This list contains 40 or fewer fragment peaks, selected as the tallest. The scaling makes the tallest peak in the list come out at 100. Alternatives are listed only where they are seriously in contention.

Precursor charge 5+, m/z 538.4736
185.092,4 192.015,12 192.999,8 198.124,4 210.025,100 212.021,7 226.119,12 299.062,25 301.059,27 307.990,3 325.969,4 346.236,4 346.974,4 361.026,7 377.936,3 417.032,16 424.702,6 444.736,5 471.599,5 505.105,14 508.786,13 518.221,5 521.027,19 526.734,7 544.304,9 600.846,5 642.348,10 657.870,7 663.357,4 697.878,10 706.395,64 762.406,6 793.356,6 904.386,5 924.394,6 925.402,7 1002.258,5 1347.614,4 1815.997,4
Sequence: SPYKEMGMQPQPNLAPRYEARPK, probability 0.90
Elemental formula: C118H186N34O34S2
Intensity explained: 31%
Observed mass: 2687.332 Da
Residues whose order the peaks leave open: S1-P2, Y3-G7, P10-Q11, P16-K23
Explained peaks:
b2: 185.092
y8 2+: 508.786
b9-NH3 2+: 518.221
b9 2+: 526.734
y9 2+: 544.304
y10 2+: 600.846
y11 2+: 657.870
y12-NH3 2+: 697.878
y12 2+: 706.395
b7: 793.356
b8: 924.394
b8 isotope: 925.402

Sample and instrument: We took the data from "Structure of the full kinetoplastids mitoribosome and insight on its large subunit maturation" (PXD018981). Species in the dataset: Leishmania tarentolae and Trypanosoma cruzi cruzi. Proteolysis was carried out with trypsin. The spectra were recorded on Q Exactive.